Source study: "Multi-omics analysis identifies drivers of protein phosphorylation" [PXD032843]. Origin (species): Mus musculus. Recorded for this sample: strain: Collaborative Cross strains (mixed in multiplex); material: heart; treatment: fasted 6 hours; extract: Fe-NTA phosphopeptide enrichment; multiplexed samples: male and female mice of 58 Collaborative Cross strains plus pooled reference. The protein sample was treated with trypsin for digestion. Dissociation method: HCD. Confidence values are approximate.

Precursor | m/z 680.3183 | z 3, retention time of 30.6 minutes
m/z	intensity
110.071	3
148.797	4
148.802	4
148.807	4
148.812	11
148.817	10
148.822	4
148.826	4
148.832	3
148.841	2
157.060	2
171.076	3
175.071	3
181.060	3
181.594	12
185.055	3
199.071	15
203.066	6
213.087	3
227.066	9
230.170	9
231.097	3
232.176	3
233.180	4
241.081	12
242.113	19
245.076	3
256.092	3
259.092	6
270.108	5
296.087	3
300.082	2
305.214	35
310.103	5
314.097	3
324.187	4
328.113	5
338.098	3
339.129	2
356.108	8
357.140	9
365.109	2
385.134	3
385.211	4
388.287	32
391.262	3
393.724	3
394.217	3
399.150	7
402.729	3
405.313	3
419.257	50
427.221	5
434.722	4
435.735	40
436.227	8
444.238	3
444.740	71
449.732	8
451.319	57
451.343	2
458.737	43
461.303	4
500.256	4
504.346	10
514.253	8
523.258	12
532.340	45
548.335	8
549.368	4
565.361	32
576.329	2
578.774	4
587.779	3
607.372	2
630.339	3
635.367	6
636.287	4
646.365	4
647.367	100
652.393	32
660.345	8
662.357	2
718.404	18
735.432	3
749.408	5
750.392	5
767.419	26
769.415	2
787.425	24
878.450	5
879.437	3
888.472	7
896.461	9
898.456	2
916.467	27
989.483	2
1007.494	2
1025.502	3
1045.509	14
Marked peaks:
451.319: y1 +K(tmtpro)
565.361: y2 +N
652.393: y3 +S
767.419: y4 +D
896.461: y5 +E
1025.502: y6 +E
419.257: b1 +(tmtpro)-N
532.340: b2 +L
647.367: b3 +D
718.404: b4 +A
548.335: y2-NH3
635.367: y3-NH3
749.408: y4-H2O
750.392: y4-NH3
878.450: y5-H2O
879.437: y5-NH3
1007.494: y6-H2O
630.339: b3-NH3
787.425: b5-H3PO4
916.467: b6-H3PO4
1045.509: b7-H3PO4
391.262: a1
504.346: a2
175.071: internal-DS-CO
185.055: internal-DS-H2O
203.066: internal-DS
227.066: internal-ED-H2O
231.097: internal-EE-CO
241.081: internal-EE-H2O
245.076: internal-ED
259.092: internal-EE
305.214: intact tag
Plausible peptides:
1. (tmtpro)-NLDAS(ph)EEEDSNK(tmtpro): high, 99%
Mods: a TMTpro tag on the N-terminus, phosphorylation on S5 and a TMTpro tag on K12
Monoisotopic mass: 2037.9389 Da
Mass error: -2.9 ppm
Intensity explained: 53%
Organism: Mus musculus
Measured neutral mass: 2037.933 Da
Peptide ends: one end was not made by the enzyme
Order not fixed by the main ion series: S5-E6